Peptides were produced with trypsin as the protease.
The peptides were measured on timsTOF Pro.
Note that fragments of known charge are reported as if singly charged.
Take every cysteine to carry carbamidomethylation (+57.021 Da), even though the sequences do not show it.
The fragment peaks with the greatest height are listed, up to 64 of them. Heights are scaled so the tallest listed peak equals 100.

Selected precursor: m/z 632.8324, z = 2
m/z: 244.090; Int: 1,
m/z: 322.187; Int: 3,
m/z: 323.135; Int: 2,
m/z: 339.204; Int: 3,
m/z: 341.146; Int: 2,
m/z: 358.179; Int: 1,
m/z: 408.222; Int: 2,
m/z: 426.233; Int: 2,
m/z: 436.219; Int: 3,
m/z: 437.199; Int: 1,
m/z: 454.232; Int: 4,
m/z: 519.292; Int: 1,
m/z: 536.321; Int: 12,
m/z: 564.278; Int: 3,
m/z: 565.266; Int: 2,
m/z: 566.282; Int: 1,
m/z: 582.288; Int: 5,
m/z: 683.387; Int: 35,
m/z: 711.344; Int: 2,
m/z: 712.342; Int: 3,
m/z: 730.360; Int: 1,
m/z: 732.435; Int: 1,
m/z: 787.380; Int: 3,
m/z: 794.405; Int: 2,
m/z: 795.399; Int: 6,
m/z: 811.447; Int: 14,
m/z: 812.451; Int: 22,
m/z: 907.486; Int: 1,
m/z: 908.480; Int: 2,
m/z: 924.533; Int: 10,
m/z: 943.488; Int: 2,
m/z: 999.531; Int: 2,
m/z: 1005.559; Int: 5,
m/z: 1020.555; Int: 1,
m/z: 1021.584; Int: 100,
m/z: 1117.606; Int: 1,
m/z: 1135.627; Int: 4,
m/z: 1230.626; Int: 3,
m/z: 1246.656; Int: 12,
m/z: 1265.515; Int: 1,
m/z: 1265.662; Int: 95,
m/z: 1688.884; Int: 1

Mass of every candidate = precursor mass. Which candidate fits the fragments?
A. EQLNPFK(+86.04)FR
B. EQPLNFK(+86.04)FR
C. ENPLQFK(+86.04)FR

Option C, ENPLQFK(+86.04)FR. Series b and y, matched ions: 6 for A, 6 for B and 12 for C.

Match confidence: 90%
Fragment assignments: 244.09 (b2) | 322.19 (y2) | 323.14 (b3-H2O) | 339.20 (PLQ internal) | 341.15 (b3) | 426.23 (a4) | 436.22 (b4-H2O) | 437.20 (b4-NH3) | 454.23 (b4) | 519.29 (y3-NH3) | 536.32 (y3) | 564.28 (b5-H2O) | 565.27 (b5-NH3) | 582.29 (b5) | 683.39 (y4) | 711.34 (b6-H2O) | 811.45 (y5) | 924.53 (y6) | 943.49 (b7) | 1021.58 (y7) | 1135.63 (y8)